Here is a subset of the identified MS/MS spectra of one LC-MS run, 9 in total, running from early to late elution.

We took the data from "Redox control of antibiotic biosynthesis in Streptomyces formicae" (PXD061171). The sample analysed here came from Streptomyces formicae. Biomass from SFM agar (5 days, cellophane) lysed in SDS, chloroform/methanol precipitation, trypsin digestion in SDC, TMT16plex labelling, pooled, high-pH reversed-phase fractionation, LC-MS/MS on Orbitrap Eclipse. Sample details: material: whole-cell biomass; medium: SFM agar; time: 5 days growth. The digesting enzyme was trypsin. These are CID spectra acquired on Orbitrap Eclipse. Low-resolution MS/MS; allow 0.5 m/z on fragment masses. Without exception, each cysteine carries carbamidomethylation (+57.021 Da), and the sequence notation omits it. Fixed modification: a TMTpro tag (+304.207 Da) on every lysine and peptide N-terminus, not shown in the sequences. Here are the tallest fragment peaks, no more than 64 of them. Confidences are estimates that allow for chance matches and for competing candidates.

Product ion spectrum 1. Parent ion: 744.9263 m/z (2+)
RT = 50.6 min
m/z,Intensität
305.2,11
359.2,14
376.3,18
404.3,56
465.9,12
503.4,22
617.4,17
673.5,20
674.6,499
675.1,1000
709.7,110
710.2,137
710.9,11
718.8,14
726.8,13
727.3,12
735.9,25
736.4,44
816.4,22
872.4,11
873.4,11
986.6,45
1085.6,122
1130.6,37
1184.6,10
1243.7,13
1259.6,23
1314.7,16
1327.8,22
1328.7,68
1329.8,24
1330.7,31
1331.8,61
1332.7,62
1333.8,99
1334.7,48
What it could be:
1) VVNQAGGAEIAR (90%)
Mods: only the fixed ones | Error: -0.0 ppm | Taxon: Streptomyces formicae | Precursor neutral mass: 1487.838 Da
Peak labels:
- a1, 376.3
- b1, 404.3
- b2, 503.4
- b3, 617.4
- y7, 673.5
- precursor-H2O++, 735.9
- b5, 816.4
- y10, 986.6
- y11, 1085.6
- b9, 1130.6
- b10, 1243.7
- b11, 1314.7

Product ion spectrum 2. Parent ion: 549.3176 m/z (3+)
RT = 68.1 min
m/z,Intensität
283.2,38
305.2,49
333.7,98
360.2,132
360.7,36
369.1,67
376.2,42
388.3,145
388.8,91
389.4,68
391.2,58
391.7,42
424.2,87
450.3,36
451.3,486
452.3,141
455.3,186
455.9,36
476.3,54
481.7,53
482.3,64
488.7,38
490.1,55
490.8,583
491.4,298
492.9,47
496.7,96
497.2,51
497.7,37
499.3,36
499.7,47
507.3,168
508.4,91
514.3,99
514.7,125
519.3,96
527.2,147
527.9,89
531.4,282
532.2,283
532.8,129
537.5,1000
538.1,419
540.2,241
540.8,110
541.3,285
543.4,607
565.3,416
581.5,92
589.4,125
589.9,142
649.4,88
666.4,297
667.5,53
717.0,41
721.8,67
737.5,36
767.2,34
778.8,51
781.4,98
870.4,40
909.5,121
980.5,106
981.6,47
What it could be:
1) FTLDQATNK (99%)
Mods: only the fixed ones | Error: -1.4 ppm | Taxon: Streptomyces formicae | Precursor neutral mass: 1644.931 Da
Peak labels:
- y2++, 283.2
- y3++ or b3++, 333.7
- y4-H2O++, 360.2
- y4++, 369.1
- b4++, 391.2
- a1 or y5-H2O++, 424.2
- y1, 451.3
- b5++, 455.3
- y6++ or b6++, 490.8
- b7-H2O++, 532.2
- b7++, 541.3
- precursor-H2O+++, 543.4
- y2, 565.3
- y3-NH3 or b3-NH3, 649.4
- y3 or b3, 666.4
- y4, 737.5
- b4, 781.4
- b5, 909.5
- y6 or b6, 980.5

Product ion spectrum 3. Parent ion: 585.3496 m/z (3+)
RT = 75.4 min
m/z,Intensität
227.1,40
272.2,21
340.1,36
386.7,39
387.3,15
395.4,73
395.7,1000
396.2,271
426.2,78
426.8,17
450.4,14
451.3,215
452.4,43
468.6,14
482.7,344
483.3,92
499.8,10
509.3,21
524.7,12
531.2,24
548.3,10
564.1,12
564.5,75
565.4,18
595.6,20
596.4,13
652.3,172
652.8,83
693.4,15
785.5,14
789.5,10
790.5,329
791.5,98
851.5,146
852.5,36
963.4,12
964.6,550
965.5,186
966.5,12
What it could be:
1) YTPAGGLPELK (99%)
Mods: only the fixed ones | Error: -0.1 ppm | Precursor neutral mass: 1753.027 Da
Peak labels:
- y4++, 395.7
- b6++, 426.2
- y1, 451.3
- b7++, 482.7
- y7++, 509.3
- b8++, 531.2
- y2, 564.5
- y2 M+1, 565.4
- b10++, 652.3
- y4, 790.5
- y4 M+1, 791.5
- b6, 851.5
- b6 M+1, 852.5
- b7, 964.6
- b7 M+1, 965.5

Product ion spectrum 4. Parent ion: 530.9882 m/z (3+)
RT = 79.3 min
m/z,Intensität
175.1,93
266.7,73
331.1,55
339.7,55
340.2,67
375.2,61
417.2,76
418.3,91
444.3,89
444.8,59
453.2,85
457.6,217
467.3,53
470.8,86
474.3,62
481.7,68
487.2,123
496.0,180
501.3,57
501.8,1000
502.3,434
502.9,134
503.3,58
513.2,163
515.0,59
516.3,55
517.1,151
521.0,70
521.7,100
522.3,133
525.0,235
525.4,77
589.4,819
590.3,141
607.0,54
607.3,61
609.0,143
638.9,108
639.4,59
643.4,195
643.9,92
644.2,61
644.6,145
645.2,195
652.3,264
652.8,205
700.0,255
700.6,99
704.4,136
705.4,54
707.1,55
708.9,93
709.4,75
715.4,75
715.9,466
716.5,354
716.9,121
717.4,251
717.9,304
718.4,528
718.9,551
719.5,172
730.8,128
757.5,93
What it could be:
1) ARELLDTLSIR (99%)
Mods: only the fixed ones | Error: +0.1 ppm | Taxon: Streptomyces formicae | Precursor neutral mass: 1589.943 Da
Peak labels:
- y1, 175.1
- b2++, 266.7
- y3, 375.2
- b5++, 444.3
- b6++, 501.8
- y5, 589.4
- y5 M+1, 590.3
- b3-H2O or b9-H2O++, 643.4
- b9++, 652.3
- y6, 704.4
- y6 M+1, 705.4
- b10++, 708.9
- b4-NH3, 757.5

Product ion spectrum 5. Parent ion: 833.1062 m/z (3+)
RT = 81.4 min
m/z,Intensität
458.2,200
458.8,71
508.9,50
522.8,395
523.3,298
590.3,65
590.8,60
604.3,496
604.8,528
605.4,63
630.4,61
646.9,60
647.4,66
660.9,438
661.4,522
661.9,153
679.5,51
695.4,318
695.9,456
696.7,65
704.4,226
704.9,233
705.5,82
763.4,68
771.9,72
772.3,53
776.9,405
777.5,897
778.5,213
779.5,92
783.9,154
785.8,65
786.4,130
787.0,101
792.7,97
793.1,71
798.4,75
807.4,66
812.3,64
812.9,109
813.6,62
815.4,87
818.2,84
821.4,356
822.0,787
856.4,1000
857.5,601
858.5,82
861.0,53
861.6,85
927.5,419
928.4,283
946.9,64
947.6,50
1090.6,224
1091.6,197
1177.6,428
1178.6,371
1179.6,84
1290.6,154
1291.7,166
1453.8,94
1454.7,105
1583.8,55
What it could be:
1) LGFGVHEYLSYAPETASPVR (99%)
Mods: only the fixed ones | Error: -0.2 ppm | Taxon: Streptomyces formicae | Precursor neutral mass: 2496.297 Da
Peak labels:
- y4, 458.2
- b7++, 522.8
- b8++, 604.8
- y6, 630.4
- b9++, 660.9
- b4, 679.5
- b10-H2O++, 695.4
- b10++, 704.9
- b11++, 786.4
- b12++, 821.4
- y8, 856.4
- y8 M+1, 857.5
- y9, 927.5
- y9 M+1, 928.4
- y10, 1090.6
- y10 M+1, 1091.6
- y11, 1177.6
- y11 M+1, 1178.6
- y12, 1290.6
- y13, 1453.8
- y13 M+1, 1454.7

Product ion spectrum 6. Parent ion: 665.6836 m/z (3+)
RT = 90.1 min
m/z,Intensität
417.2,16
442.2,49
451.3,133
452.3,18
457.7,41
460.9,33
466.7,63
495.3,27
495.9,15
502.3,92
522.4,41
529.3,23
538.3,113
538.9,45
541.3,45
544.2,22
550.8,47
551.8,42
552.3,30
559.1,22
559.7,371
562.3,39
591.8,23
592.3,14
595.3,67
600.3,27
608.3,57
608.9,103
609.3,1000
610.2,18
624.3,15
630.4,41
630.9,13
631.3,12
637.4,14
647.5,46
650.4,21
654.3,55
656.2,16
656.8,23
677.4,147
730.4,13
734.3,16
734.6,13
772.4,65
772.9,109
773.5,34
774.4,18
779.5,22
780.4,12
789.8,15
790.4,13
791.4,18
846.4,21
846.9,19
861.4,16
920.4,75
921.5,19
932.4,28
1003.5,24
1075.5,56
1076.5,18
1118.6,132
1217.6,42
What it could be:
1) NDLSGEPTFAELLER (90%)
Mods: only the fixed ones | Error: +0.4 ppm | Precursor neutral mass: 1994.029 Da
Peak labels:
- y9++, 538.3
- b8++, 559.7
- b3, 647.5
- b6, 920.4
- b6 M+1, 921.5
- y9, 1075.5
- y9 M+1, 1076.5
- b8, 1118.6

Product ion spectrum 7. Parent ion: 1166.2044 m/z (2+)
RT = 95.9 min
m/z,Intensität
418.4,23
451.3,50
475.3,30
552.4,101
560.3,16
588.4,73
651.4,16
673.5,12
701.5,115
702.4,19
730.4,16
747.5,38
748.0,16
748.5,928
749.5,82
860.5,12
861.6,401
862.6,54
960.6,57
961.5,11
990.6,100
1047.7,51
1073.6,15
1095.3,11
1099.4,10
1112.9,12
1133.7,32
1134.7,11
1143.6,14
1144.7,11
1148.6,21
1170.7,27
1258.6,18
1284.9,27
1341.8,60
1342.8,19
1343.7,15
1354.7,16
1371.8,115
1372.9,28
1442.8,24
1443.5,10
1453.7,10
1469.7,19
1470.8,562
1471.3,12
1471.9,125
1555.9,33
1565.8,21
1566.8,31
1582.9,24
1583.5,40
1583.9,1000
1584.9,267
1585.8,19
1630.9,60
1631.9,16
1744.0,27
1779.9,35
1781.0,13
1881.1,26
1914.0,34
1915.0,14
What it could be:
1) LGLICEGNPLVIPVTK (99%)
Mods: only the fixed ones | Error: +2.1 ppm | Taxon: Streptomyces formicae | Precursor neutral mass: 2330.394 Da
Peak labels:
- b1, 418.4
- y1, 451.3
- b2, 475.3
- y2, 552.4
- b3, 588.4
- y3, 651.4
- b4, 701.5
- b4 M+1, 702.4
- y4, 748.5
- y4 M+1, 749.5
- y5, 861.6
- y5 M+1, 862.6
- y6, 960.6
- y6 M+1, 961.5
- b6, 990.6
- b7, 1047.7
- a8, 1133.7
- b8-H2O, 1143.6
- y8, 1170.7
- b9, 1258.6
- y9, 1284.9
- y10, 1341.8
- y10 M+1, 1342.8
- b10-NH3, 1354.7
- b10, 1371.8
- b10 M+1, 1372.9
- a11, 1442.8
- y11 or b11, 1470.8
- a12, 1555.9
- b12-H2O, 1565.8
- b12-NH3, 1566.8
- b12, 1583.9
- b12 M+1, 1584.9
- y12, 1630.9
- y12 M+1, 1631.9
- y13, 1744.0
- b14, 1779.9
- b14 M+1, 1781.0
- b15, 1881.1
- y15, 1914.0
- y15 M+1, 1915.0

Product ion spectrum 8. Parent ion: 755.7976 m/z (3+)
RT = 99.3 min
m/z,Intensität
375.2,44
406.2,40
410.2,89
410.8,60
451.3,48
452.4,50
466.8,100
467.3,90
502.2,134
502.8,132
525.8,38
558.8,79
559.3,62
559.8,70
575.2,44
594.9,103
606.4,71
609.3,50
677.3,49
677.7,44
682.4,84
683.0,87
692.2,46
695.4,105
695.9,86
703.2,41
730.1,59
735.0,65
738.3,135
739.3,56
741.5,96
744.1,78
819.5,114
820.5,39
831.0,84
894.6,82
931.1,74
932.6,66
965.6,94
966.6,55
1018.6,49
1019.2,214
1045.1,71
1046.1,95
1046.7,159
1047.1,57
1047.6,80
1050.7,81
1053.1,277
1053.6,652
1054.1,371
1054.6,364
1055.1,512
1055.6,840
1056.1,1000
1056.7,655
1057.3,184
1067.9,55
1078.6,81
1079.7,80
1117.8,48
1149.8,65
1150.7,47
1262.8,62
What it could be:
1) TTVAAALALALATEGKR (90%)
Mods: only the fixed ones | Error: -0.2 ppm | Precursor neutral mass: 2264.371 Da
Peak labels:
- b1, 406.2
- b6++, 410.2
- b7++, 466.8
- b8++, 502.2
- b3, 606.4
- b6, 819.5
- b6 M+1, 820.5
- y14++, 831.0
- y5, 894.6
- b7, 932.6
- y6, 965.6
- y6 M+1, 966.6
- b16++, 1046.1
- y7, 1078.6
- y8, 1149.8
- y8 M+1, 1150.7
- y9, 1262.8

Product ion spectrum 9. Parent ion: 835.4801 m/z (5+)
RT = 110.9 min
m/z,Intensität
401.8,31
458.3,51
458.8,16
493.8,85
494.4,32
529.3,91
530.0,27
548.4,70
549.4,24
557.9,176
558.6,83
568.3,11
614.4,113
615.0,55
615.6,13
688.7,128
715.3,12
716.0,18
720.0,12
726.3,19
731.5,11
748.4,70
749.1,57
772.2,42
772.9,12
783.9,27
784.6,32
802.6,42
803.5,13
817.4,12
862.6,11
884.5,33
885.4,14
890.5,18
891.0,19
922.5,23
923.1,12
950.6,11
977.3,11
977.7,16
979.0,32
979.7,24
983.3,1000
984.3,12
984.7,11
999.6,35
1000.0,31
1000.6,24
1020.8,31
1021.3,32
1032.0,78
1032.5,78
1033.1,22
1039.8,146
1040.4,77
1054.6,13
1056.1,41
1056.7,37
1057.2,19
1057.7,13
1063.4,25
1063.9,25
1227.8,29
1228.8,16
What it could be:
1) LAELALAAGLPEGLFQVLPGEGGVAGNALVEHPGVAK (90%)
Mods: only the fixed ones | Error: +3.5 ppm | Taxon: Streptomyces formicae | Precursor neutral mass: 4172.364 Da
Peak labels:
- b7++, 493.8
- b8++, 529.3
- b9++, 557.9
- b10++, 614.4
- y19+++, 688.7
- y12++, 748.4
- b5, 802.6
- b5 M+1, 803.5
- y27+++ or y18++, 983.3
- y19++, 1032.0
- y29+++ or b8-H2O, 1039.8
- b10, 1227.8
- b10 M+1, 1228.8